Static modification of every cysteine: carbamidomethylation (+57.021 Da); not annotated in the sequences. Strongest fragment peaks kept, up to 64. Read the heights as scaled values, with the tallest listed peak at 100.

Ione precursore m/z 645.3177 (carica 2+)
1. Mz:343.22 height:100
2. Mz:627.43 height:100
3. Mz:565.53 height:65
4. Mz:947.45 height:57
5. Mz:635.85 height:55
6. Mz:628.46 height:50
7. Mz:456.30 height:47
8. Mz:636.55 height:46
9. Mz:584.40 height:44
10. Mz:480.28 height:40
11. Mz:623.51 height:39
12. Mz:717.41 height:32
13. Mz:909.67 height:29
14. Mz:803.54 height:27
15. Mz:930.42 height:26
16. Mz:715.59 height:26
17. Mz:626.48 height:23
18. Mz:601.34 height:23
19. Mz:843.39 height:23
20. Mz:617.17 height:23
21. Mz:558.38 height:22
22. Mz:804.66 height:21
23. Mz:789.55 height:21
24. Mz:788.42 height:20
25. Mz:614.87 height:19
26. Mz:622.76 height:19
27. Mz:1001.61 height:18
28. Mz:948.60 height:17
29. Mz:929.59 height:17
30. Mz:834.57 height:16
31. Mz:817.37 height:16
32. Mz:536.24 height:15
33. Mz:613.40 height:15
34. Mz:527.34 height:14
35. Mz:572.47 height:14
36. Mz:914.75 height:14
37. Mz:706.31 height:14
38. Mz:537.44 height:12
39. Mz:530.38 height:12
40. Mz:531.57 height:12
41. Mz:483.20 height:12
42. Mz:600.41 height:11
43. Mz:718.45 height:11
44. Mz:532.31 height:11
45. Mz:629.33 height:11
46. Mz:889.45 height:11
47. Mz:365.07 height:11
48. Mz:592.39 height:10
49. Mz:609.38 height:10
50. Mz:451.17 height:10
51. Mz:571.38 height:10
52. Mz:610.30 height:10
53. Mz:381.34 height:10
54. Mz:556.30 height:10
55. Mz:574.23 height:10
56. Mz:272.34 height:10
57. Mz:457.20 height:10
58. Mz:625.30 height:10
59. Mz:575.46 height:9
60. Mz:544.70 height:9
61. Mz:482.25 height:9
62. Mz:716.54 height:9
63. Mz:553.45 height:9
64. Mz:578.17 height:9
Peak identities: 343.22 is y3 +PAR, 456.30 is y4 +L, 527.34 is y5 +A, 584.40 is y6 +G, 843.39 is y8 +QM, 1001.61 is y10 +SA, 706.31 is b7, 947.45 is b10 +GAL, 817.37 is b9-NH3, 930.42 is b10-NH3, 635.85 is p-H2O^2, 457.20 is y4 13C, 948.60 is b10 13C
Sequences that fit: {"NSSSAQMGALPAR": 0.99}
PTMs: none | Chemical formula: C51H88N18O19S | Calculated monoisotopic mass: 1288.6194 Da | Precursor error: +1.1 ppm | Explained intensity: 30% | Bonds covered: 6 of 12 | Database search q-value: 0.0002 | Protein's organism: Myxococcus xanthus | Measured neutral mass: 1288.621 Da | Order not shown by the fragments: N1-S3, S4-A5, Q6-M7, P11-R13

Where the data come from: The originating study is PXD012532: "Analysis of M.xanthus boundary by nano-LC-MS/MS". Sample origin: Myxococcus xanthus DK 1622. Proteomics of Myxococcus xanthus colony boundaries formed between wild-type DK1622 and the incompatible immunity mutant ΔMXAN_0049 on agar plates. Cells from the boundary zone are compared with cells from non-boundary interaction zones (DK1622 against DK1622 and ΔMXAN_0049 against ΔMXAN_0049), with three biological replicates each. Sample conditions: strain: DK1622; material: colony cells from interaction zone; medium: CTT agar (1.5%); pairing: wild type with wild type (non-boundary); genotype: wild type. Cleaved with trypsin. Setup: LTQ Orbitrap Velos, CID. The fragment scans are low resolution (about ±0.5 m/z).